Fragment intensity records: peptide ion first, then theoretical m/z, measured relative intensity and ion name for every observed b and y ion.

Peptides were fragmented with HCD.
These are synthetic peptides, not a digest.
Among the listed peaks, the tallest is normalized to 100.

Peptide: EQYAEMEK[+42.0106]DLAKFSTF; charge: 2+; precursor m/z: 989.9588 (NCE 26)
[
[629.329] 100 <y5>
[267.134] 67 <y2>
[1358.666] 61 <y11>
[928.477] 53 <y8>
[700.366] 50 <y6>
[258.108] 28 <b2>
[1227.626] 27 <y10>
[1487.709] 27 <y12>
[1098.583] 26 <y9>
[1350.588] 24 <b11>
[421.172] 22 <b3>
[1558.746] 17 <y13>
]

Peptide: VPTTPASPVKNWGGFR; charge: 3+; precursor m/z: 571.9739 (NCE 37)
[
[658.349] 100 <y12^2>
[736.353] 64 <y6>
[1060.569] 55 <y9>
[574.304] 43 <y10^2>
[530.788] 37 <y9^2>
[622.310] 36 <y5>
[864.448] 36 <y7>
[436.230] 34 <y4>
[708.873] 24 <y13^2>
[197.128] 22 <b2>
[1147.601] 19 <y10>
[1315.691] 17 <y12>
[432.727] 14 <y7^2>
[609.823] 13 <y11^2>
[963.516] 11 <y8>
[1218.638] 11 <y11>
[759.397] 10 <y14^2>
[175.119] 9 <y1>
[379.209] 6 <y3>
[399.224] 5 <b4>
[482.262] 4 <y8^2>
[654.346] 4 <b7>
[298.176] 3 <b3>
[751.398] 3 <b8>
[807.923] 3 <y15^2>
[322.187] 1 <y2>
[850.467] 1 <b9>
]

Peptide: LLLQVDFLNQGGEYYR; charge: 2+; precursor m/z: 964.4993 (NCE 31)
[
[1361.612] 100 <y11>
[227.175] 79 <b2>
[986.433] 70 <y8>
[1460.680] 56 <y12>
[1246.585] 54 <y10>
[744.331] 42 <y6>
[1099.517] 40 <y9>
[872.390] 28 <y7>
[175.119] 25 <y1>
[1588.739] 21 <y13>
[340.259] 19 <b3>
[468.318] 19 <b4>
[501.246] 18 <y3>
[338.182] 10 <y2>
[687.310] 9 <y5>
[682.413] 8 <b6>
[567.386] 7 <b5>
[630.288] 7 <y4>
[1701.823] 7 <y14>
]

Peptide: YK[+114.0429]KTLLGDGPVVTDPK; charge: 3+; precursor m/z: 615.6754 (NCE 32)
[
[244.166] 100 <y2>
[559.309] 19 <y5>
[984.500] 17 <y10>
[136.074] 16 <immonium Y>
[812.451] 14 <y8>
[748.435] 12 <b5>
[755.430] 12 <y7>
[460.240] 10 <y4>
[658.377] 10 <y6>
[147.113] 8 <y1>
[406.208] 8 <b2>
[861.519] 8 <b6>
[643.859] 7 <b11^2>
[1090.589] 7 <b9>
[594.325] 6 <b10^2>
[635.351] 6 <b4>
[927.478] 6 <y9>
[378.219] 5 <y7^2>
[1033.568] 5 <b8>
[517.287] 4 <b8^2>
[534.303] 4 <b3>
[545.798] 4 <b9^2>
[720.409] 4 <y14^2>
[918.541] 4 <b7>
[359.193] 3 <y3>
[693.393] 3 <b12^2>
[431.263] 2 <b6^2>
[1097.584] 2 <y11>
[1286.710] 2 <b11>
[374.721] 1 <b5^2>
[406.729] 1 <y8^2>
[459.774] 1 <b7^2>
[801.430] 1 <b14^2>
[841.478] 1 <y15^2>
]

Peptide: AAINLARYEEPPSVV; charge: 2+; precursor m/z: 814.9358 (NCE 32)
[
[1131.579] 100 <b10>
[498.292] 87 <y5>
[1002.537] 19 <b9>
[401.239] 13 <y4>
[217.155] 8 <y2>
[370.208] 8 <b4>
[256.166] 7 <b3>
[710.431] 7 <b7>
[1146.579] 7 <y10>
[483.293] 5 <b5>
[1228.632] 5 <b11>
[1412.717] 5 <b13>
[614.820] 4 <b11^2>
[143.081] 3 <b2>
[566.293] 3 <b10^2>
[873.494] 3 <b8>
[1075.542] 3 <y9>
[1373.706] 3 <y12>
[501.772] 2 <b9^2>
[663.346] 2 <b12^2>
[706.862] 2 <b13^2>
[1259.663] 2 <y11>
[756.377] 1 <y7>
]

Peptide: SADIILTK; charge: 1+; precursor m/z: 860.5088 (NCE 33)
[
[387.187] 100 <b4>
[274.103] 80 <b3>
[500.271] 51 <b5>
[361.245] 41 <y3>
[248.160] 26 <y2>
[474.329] 22 <y4>
[147.113] 12 <y1>
[587.413] 11 <y5>
[613.356] 10 <b6>
[159.076] 4 <b2>
[714.403] 4 <b7>
[702.440] 3 <y6>
]

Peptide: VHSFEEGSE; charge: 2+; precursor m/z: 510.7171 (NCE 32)
[
[148.060] 100 <y1>
[237.135] 61 <b2>
[235.092] 42 <y2>
[600.278] 28 <b5>
[786.342] 26 <b7>
[324.167] 25 <b3>
[729.320] 21 <b6>
[873.374] 10 <b8>
[365.164] 6 <b6^2>
[292.114] 5 <y3>
]

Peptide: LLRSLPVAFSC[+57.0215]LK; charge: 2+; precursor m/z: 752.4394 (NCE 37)
[
[850.551] 100 <b8>
[779.514] 52 <b7>
[147.113] 46 <y1>
[260.197] 36 <y2>
[420.228] 31 <y3>
[507.260] 30 <y4>
[583.393] 29 <b5>
[997.619] 28 <b9>
[1084.651] 25 <b10>
[1244.682] 25 <b11>
[921.486] 23 <y8>
[425.779] 21 <b8^2>
[340.726] 18 <b6^2>
[654.328] 15 <y5>
[725.365] 15 <y6>
[383.277] 14 <b3>
[470.309] 12 <b4>
[390.261] 8 <b7^2>
[499.313] 8 <b9^2>
[1357.766] 7 <b12>
[227.175] 5 <b2>
[542.829] 5 <b10^2>
[680.445] 4 <b6>
[1034.570] 4 <y9>
[1121.602] 4 <y10>
]

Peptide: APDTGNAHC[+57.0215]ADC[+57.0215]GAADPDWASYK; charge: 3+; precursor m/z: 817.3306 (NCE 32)
[
[866.404] 100 <y7>
[654.325] 30 <y5>
[1052.468] 27 <y9>
[397.208] 23 <y3>
[981.431] 22 <y8>
[468.245] 18 <y4>
[433.706] 16 <y7^2>
[169.097] 15 <b2>
[664.243] 15 <b13^2>
[284.124] 13 <b3>
[310.176] 12 <y2>
[1180.527] 12 <y11>
[147.113] 9 <y1>
[555.717] 9 <b11^2>
[1141.447] 9 <y21^2>
[699.762] 8 <b14^2>
[1123.505] 8 <y10>
[769.352] 7 <y6>
[924.363] 7 <b9>
[1033.410] 7 <y19^2>
[462.685] 6 <b9^2>
[912.359] 6 <y16^2>
[1083.934] 6 <y20^2>
[1110.427] 6 <b11>
[1340.558] 6 <y12>
[764.332] 5 <b8>
[792.794] 5 <b16^2>
[385.172] 3 <b4>
[491.219] 3 <y8^2>
[670.782] 3 <y12^2>
[1327.479] 3 <b13>
[1398.516] 3 <b14>
[1455.584] 3 <y13>
[1526.622] 3 <y14>
[1686.652] 3 <y15>
[498.204] 2 <b10^2>
[898.834] 2 <b18^2>
[995.400] 2 <b10>
[1027.392] 2 <b20^2>
[1189.974] 2 <y22^2>
[1584.580] 2 <b16>
[382.670] 1 <b8^2>
[635.732] 1 <b12^2>
[735.280] 1 <b15^2>
[1004.899] 1 <y18^2>
[1270.458] 1 <b12>
]

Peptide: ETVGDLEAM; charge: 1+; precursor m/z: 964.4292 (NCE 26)
[
[744.341] 100 <b7>
[615.298] 67 <b6>
[815.378] 67 <b8>
[502.214] 57 <b5>
[734.339] 35 <y7>
[635.271] 18 <y6>
[387.187] 17 <b4>
[463.222] 14 <y4>
[350.138] 11 <y3>
[221.095] 10 <y2>
[231.098] 8 <b2>
[330.166] 7 <b3>
[150.058] 5 <y1>
[835.387] 5 <y8>
]

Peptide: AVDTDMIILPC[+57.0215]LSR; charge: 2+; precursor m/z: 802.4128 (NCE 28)
[
[632.318] 100 <y5>
[858.487] 99 <y7>
[745.403] 65 <y6>
[971.571] 37 <y8>
[1102.611] 19 <y9>
[746.339] 18 <b7>
[502.214] 13 <b5>
[1217.638] 12 <y10>
[633.255] 11 <b6>
[171.113] 8 <b2>
[286.140] 8 <b3>
[387.187] 6 <b4>
[1433.713] 6 <y12>
[262.151] 4 <y2>
[1318.686] 4 <y11>
[175.119] 3 <y1>
[535.266] 2 <y4>
]